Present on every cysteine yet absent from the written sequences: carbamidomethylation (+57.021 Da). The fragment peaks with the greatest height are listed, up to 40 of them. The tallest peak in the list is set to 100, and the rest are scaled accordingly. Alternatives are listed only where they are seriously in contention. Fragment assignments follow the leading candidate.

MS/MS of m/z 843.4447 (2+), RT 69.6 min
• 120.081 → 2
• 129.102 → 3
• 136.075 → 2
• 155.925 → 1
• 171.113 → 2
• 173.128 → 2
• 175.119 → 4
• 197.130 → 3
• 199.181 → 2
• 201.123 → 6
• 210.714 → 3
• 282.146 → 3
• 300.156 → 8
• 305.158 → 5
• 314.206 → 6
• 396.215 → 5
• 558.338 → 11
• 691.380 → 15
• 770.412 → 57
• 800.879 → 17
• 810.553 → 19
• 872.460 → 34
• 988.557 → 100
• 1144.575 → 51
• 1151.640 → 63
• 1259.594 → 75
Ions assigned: 175.119 y(1), 558.338 y(6), 770.412 y(8), 1144.575 y(11), 1259.594 y(12), 201.123 b(2), 314.206 b(3), 173.128 a(2), 171.113 internal-VA
Hits:
* SLILDCLTPDVAAAAR [0.90]
Modifications: only the fixed ones
Formula: C72H124N20O24S
Calculated monoisotopic mass: 1684.8818 Da
Error: -4.1 ppm
Matched intensity: 43%
Cleavages seen: 7 of 15
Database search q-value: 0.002
Taxon: Chlamydomonas reinhardtii
Measured neutral mass: 1684.875 Da
Residues whose order the peaks leave open: S1-L2, C6-T8, P9-D10, V11-A15

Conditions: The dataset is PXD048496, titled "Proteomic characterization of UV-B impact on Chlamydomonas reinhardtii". Species of origin: Chlamydomonas reinhardtii. Cleavage enzyme: trypsin. For these measurements the instrument was Q Exactive HF.